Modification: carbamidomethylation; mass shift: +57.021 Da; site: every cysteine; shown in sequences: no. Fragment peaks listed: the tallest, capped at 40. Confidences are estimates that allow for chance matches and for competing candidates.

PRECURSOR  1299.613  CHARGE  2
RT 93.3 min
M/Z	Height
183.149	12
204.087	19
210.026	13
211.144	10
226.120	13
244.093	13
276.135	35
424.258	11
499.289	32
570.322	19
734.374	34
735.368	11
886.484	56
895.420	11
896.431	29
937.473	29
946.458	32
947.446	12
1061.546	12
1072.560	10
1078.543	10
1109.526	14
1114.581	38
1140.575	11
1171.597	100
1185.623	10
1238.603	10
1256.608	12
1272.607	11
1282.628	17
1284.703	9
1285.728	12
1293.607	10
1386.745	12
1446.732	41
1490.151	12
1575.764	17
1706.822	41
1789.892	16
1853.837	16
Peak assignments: [(886.484, "y8"), (1114.581, "y10 +PM"), (1171.597, "y11 +G"), (1446.732, "y13 +FQ"), (1575.764, "y14 +E"), (1706.822, "y15 +M"), (1853.837, "y16 +M[+15.9949]"), (276.135, "b2 +FQ"), (1282.628, "y12-17"), (226.120, "PAG internal")]
Proposed peptides:
- FQLQEVM[+15.9949]MEFQGPMPAGMLIER: high
Modified residues: oxidation on M7; Elemental formula: C114H180N28O33S4; Calculated mass: 2597.2150 Da; Bonds covered: 8 of 21; Species: Homo sapiens; Order taken from the database: F1-Q2, L3-V6, F10-Q11, P13-M14, P15-R22

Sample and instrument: Organism(s): Homo sapiens. Protease used: trypsin. The spectra were recorded with HCD fragmentation.